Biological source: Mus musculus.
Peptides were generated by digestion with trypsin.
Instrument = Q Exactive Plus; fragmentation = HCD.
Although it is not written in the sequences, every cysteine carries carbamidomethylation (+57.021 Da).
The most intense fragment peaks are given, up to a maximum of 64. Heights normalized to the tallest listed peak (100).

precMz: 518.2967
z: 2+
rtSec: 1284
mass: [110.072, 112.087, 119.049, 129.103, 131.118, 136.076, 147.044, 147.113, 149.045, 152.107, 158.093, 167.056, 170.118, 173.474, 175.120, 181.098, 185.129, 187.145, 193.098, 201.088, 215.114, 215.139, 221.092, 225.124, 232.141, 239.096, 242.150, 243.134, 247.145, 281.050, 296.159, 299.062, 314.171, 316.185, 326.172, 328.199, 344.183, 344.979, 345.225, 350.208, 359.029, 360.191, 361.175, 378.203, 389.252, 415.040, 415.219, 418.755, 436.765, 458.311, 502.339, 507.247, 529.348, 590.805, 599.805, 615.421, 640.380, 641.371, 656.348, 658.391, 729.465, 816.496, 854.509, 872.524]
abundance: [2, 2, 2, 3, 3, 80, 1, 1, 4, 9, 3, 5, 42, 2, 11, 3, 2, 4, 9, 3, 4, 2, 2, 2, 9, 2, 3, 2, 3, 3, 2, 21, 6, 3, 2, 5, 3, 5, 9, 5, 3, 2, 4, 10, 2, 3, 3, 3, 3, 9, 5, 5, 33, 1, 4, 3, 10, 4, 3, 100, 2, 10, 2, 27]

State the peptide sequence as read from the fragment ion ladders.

Neutral mass 1034.579 Da (precursor m/z 518.2967, 2+).

In the y series, reading runs from the C-terminus and begins at water plus a proton (19.018):
y1 175.120: +156.102 = R
y2 232.141: +57.021 = G
y3 345.225: +113.084 = L/I
y4 458.311: +113.086 = L/I
y5 529.348: +71.037 = A
y6 658.391: +129.043 = E
y? 872.524: +214.133 = tentatively L/I + T, order unknown
Subtract the last y ion from the whole peptide (MH+): 163.06 = Y

b ladder, read from the N-terminal end, beginning with a proton (1.007):
b? 378.203: +377.196 = a gap that this step does not resolve
b? 507.247: +129.044 = E

So far the sequence reads Y{214.133}EALLGR, with masses in place of the unread parts. L = Leu or Ile.

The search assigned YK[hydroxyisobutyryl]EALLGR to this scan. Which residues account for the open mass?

K[hydroxyisobutyryl] accounts for the 214.133 gap (calc. 214.132).
Calculated mass 1034.576 Da; observed 1034.579 Da.

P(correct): 0.90
Peak annotations: 112.087: imm(R-NH3), 136.076: imm(Y), 158.093: y_1-NH3, 175.120: y_1, 185.129: int. AL, 201.088: int. EA, 215.114: y_2-NH3, 232.141: y_2, 296.159: int. EAL-H2O, 314.171: int. EAL, 326.172: int. K[hydroxyisobutyryl]E-H2O, 328.199: y_3-NH3, 344.183: int. K[hydroxyisobutyryl]E, 345.225: y_3, 350.208: a_2, 360.191: b_2-H2O, 361.175: b_2-NH3, 378.203: b_2, 415.219: int. K[hydroxyisobutyryl]EA, 436.765: y_7++, 458.311: y_4, 507.247: b_3, 529.348: y_5, 640.380: y_6-H2O, 658.391: y_6, 854.509: y_7-H2O, 872.524: y_7